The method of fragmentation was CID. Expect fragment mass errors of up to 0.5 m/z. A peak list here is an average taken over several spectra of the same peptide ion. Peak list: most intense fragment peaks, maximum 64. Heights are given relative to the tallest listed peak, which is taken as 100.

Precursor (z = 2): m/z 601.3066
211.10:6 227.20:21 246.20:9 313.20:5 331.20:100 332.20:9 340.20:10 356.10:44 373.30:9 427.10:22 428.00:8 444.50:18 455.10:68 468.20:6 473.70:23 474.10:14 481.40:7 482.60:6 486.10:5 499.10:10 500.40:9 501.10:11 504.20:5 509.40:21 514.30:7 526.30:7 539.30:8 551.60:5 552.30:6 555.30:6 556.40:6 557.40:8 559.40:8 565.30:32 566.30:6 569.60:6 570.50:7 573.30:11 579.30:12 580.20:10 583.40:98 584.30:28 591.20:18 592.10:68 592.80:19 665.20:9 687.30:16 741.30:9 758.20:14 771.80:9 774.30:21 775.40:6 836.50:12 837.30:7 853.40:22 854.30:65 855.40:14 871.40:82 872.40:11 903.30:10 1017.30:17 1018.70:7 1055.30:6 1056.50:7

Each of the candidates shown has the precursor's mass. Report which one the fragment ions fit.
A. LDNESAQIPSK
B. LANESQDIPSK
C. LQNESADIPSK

LANESQDIPSK, labeled B.

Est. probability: 0.99
Fragment matches:
331.20 y3
871.40 b8
592.10 parent-H2O++
854.30 b8-NH3
427.10 y4-NH3
853.40 b8-H2O
774.30 y7
509.40 y9++
1017.30 y9
687.30 y6
758.20 b7
855.40 b8-NH3 iso1
872.40 b8 iso1
903.30 y8
741.30 b7-NH3
559.40 y5
775.40 y7 iso1
1055.30 b10
313.20 y3-H2O